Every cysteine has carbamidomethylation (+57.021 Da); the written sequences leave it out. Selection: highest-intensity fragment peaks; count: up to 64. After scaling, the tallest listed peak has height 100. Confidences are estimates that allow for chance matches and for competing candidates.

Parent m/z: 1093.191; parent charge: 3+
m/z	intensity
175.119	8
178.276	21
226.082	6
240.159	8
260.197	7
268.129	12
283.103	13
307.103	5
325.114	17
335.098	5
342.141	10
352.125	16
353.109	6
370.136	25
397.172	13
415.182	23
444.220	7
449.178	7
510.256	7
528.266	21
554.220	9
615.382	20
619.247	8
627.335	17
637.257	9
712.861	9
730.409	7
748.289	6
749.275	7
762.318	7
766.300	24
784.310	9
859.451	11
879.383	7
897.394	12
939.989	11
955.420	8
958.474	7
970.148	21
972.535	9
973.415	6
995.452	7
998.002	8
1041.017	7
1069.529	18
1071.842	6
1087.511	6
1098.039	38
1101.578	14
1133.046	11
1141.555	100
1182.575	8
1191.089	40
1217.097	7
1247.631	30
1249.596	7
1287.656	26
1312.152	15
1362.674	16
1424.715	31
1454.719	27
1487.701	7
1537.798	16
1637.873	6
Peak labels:
* 260.197 = y2+
* 615.382 = y5+
* 730.409 = y6+
* 859.451 = y7+
* 972.535 = y8+
* 1101.578 = y9+
* 1287.656 = y10+
* 1424.715 = y11+
* 712.861 = y11++
* 1537.798 = y12+
* 939.989 = y15++
* 1041.017 = y17++
* 1069.529 = y18++
* 1098.039 = y19++
* 1141.555 = y20++
* 1191.089 = y21++
* 1247.631 = y22++
* 1312.152 = y23++
* 1362.674 = y24++
* 1454.719 = y26++
* 226.082 = b2+
* 283.103 = b3+
* 370.136 = b4+
* 554.220 = b6+
* 784.310 = b8+
* 897.394 = b9+
* 1133.046 = y20-NH3++
* 1182.575 = y21-NH3++
* 352.125 = b4-H2O+
* 353.109 = b4-NH3+
* 449.178 = b5-H2O+
* 637.257 = b7-H2O+
* 766.300 = b8-H2O+
* 879.383 = b9-H2O+
* 342.141 = a4+
* 1087.511 = precursor-NH3+++
* 415.182 = internal PSTE
* 528.266 = internal PSTEL
* 627.335 = internal PSTELV
Shortlist:
1. QD[-18.0106]GSPSTELVSGGSDNQVIHWEIEDNQLLK	0.65
2. QDGS[-18.0106]PSTELVSGGSDNQVIHWEIEDNQLLK	0.25
The fragments leave the site open.
Neutral mass: 3276.551 Da

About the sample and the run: Digested with trypsin. The measurements were made on Orbitrap Fusion Lumos.